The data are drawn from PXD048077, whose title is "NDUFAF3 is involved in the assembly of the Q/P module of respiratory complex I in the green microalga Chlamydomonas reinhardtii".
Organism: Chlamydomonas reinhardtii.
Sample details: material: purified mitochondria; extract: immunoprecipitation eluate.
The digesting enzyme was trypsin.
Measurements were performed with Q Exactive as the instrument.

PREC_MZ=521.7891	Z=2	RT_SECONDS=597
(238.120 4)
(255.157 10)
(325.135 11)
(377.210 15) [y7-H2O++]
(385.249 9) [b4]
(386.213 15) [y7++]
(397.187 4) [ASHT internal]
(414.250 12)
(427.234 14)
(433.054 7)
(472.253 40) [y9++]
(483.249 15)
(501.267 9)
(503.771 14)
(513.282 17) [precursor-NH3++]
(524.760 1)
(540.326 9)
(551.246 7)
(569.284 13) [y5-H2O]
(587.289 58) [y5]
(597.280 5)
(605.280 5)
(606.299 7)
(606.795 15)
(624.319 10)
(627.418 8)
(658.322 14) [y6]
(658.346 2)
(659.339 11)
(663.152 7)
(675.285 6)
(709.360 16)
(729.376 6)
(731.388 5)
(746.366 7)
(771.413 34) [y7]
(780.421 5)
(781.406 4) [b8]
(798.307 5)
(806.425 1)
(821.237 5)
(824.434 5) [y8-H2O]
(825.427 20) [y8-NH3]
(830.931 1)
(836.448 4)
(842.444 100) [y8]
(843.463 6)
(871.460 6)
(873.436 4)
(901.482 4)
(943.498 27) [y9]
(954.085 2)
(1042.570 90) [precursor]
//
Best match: VTALASHTSR (prob. 0.99)
Molecular formula: C43H75N15O15 | Error: +6.7 ppm | Matched intensity: 63% | Backbone bonds with an ion: 6 of 9 | From protein: ABC transporter domain-containing protein (CHLRE_15g637761v5, A0A2K3CWL4) | Stretches of unproven order: S6-T8, S9-R10